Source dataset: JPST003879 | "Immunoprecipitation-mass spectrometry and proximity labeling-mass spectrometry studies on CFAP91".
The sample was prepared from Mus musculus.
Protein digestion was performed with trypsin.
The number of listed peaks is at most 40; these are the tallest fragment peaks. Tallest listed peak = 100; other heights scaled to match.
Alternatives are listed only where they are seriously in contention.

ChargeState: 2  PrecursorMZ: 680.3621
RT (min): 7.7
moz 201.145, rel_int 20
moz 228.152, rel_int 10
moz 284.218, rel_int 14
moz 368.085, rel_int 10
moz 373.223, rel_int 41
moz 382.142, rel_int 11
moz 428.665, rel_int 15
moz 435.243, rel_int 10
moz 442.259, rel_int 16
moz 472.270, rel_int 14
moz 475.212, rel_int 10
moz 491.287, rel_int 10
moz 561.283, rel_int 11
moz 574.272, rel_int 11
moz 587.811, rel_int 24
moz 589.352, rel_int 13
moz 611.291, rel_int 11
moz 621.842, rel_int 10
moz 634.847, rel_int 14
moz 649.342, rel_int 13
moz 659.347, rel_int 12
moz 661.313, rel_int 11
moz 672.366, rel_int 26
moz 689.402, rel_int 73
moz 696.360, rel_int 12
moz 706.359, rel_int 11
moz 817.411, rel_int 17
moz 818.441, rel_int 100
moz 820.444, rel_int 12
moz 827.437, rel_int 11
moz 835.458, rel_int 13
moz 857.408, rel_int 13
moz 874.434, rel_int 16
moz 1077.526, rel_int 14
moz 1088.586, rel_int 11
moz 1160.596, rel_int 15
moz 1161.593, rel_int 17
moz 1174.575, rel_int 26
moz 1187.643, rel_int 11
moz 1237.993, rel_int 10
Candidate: K(cam)PEYLEGLPEK
Probability: 0.30
Next best: (cam)-KPEYLEGLPEK (prob. 0.25); KPE(cam)YLEGLPEK (prob. 0.10); TVAGGGVETVSNLR (prob. 0.05)
Measured neutral mass: 1358.710 Da
Assigned peaks for the first candidate: y6 = 672.366; y10(2+) = 587.811; b6 = 817.411; b7 = 874.434; y9 = 1077.526; b7-NH3 = 857.408